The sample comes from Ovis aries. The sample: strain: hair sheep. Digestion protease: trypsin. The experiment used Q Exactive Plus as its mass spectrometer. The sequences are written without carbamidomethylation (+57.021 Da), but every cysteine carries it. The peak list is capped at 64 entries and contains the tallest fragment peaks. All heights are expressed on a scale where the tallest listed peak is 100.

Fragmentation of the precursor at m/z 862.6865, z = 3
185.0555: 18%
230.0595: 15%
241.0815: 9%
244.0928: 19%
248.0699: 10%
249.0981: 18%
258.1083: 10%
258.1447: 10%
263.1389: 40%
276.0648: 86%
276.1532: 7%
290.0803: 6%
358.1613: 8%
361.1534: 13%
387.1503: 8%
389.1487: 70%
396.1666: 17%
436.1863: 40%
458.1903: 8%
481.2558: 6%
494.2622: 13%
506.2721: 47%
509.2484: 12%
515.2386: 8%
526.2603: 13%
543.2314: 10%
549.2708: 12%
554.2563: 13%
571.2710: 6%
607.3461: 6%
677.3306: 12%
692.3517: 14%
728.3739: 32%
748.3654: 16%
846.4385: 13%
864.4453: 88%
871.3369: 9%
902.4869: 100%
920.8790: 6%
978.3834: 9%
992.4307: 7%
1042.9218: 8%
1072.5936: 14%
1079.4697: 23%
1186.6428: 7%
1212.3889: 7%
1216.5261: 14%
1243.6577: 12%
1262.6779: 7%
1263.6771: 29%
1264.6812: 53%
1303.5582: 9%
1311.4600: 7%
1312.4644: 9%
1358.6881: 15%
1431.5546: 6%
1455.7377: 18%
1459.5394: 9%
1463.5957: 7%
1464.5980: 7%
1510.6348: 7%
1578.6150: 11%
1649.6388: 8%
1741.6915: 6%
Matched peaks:
- 276.1532: y2
- 436.1863: y3
- 549.2708: y4
- 677.3306: y6
- 748.3654: y7
- 992.4307: y9
- 1079.4697: y10
- 1216.5261: y11
- 1303.5582: y12
- 1463.5957: y13
- 1578.6150: y14
- 1741.6915: y15
- 871.3369: y15^2
- 920.8790: y16^2
- 978.3834: y17^2
- 1042.9218: y18^2
- 276.0648: b2
- 389.1487: b3
- 258.1447: y2-18
- 248.0699: a2
- 361.1534: a3
- 244.0928: internal-DAG
- 358.1613: internal-LED
- 1464.5980: y13 iso1
Peptide call: CDLLEDVYDCSHSEDAGAICEK
Probability: 0.99
Elemental formula: C104H160N28O43S3
Backbone bonds with an ion: 17 of 21
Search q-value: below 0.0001
Order not shown by the fragments: C1-D2, E14-D15, G17-A18, E21-K22